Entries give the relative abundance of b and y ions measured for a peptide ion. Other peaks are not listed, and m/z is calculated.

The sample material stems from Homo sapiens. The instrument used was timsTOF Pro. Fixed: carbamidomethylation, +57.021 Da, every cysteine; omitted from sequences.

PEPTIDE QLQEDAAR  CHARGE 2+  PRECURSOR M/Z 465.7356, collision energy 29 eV
317.193 29 y(3)
432.220 63 y(4)
561.263 63 y(5)
689.321 100 y(6)
802.405 23 y(7)

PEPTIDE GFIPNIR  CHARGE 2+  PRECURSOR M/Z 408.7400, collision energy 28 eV
288.203 41 y(2)
402.246 36 y(3)
499.299 100 y(4)
612.383 60 y(5)
759.451 28 y(6)

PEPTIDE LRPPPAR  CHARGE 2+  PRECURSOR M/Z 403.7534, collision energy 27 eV
246.156 48 y(2)
270.192 50 b(2)
343.209 62 y(3)
367.245 28 b(3)
440.262 33 y(4)
537.314 100 y(5)
632.388 91 b(6)

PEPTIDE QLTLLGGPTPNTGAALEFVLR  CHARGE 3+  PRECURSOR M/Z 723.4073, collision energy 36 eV
288.203 76 y(2)
343.198 60 b(3)
456.282 73 b(4)
534.340 70 y(4)
569.366 74 b(5)
644.356 76 y(12)++
663.382 9 y(5)
776.466 52 y(6)
780.461 72 b(8)
847.504 70 y(7)
881.509 100 b(9)
918.541 57 y(8)
975.562 53 y(9)
1076.610 60 y(10)
1287.706 67 y(12)
1392.748 58 b(15)

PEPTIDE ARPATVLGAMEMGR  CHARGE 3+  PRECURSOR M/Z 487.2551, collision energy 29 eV
363.181 39 y(3)
492.223 34 y(4)
497.283 34 b(5)
596.352 77 b(6)
623.264 100 y(5)
643.323 24 b(13)++
694.301 41 y(6)
709.436 41 b(7)
751.323 54 y(7)
766.457 33 b(8)
837.494 46 b(9)
864.407 39 y(8)
1097.577 28 b(11)

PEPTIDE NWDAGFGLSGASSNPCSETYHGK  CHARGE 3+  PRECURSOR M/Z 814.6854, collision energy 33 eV
301.130 24 b(2)
341.193 69 y(3)
416.156 33 b(3)
487.194 35 b(4)
504.257 40 y(4)
539.735 62 y(9)++
544.215 30 b(5)
596.756 72 y(10)++
605.304 43 y(5)
683.788 51 y(12)++
691.283 17 b(6)
719.307 100 y(13)++
748.305 62 b(7)
791.334 40 y(15)++
821.379 37 y(7)
847.876 34 y(16)++
861.389 37 b(8)
876.386 23 y(17)++
949.921 40 y(18)++
978.431 33 y(19)++
981.409 19 y(8)
1013.950 21 y(20)++
1071.463 67 y(21)++
1076.480 18 b(11)
1078.462 30 y(9)